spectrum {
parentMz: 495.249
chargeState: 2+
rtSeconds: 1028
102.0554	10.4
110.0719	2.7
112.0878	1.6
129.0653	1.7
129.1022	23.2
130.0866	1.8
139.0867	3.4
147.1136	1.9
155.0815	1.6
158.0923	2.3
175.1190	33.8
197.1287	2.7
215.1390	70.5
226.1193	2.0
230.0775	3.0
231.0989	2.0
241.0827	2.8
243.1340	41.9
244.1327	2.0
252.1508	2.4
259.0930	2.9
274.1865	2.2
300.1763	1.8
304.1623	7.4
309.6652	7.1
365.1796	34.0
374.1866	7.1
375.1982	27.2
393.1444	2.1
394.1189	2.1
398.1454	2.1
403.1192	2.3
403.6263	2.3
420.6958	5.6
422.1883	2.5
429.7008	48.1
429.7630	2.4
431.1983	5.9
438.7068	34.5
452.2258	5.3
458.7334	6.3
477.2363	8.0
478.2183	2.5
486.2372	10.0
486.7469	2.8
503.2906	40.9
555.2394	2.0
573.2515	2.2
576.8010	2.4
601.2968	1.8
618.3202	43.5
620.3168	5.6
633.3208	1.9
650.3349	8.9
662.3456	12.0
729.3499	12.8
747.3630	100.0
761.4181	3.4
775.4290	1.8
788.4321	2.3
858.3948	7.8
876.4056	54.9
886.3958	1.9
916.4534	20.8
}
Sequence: LEEDKAER (confidence 0.99)
Modifications: none
Chemical formula: C40H68N12O17
Theoretical neutral mass: 988.4825 Da
Observed mass: 988.483 Da
Fragment matches: {"175.1190": "y1 +R", "304.1623": "y2 +E", "375.1982": "y3 +A", "503.2906": "y4 +K", "252.1508": "y4(2+)", "618.3202": "y5 +D", "309.6652": "y5(2+)", "747.3630": "y6 +E", "374.1866": "y6(2+)", "876.4056": "y7 +E", "438.7068": "y7(2+)", "243.1340": "b2 +LE", "158.0923": "y1-17", "601.2968": "y5-17", "729.3499": "y6-18", "365.1796": "y6-18(2+)", "858.3948": "y7-18", "429.7008": "y7-18(2+)", "215.1390": "a2", "231.0989": "int. EE-28", "241.0827": "int. EE-18", "259.0930": "int. EE", "102.0554": "imm. E", "112.0878": "imm. R-17"}

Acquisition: The peptides come from proteins digested with trypsin. Spectrometer: Q Exactive.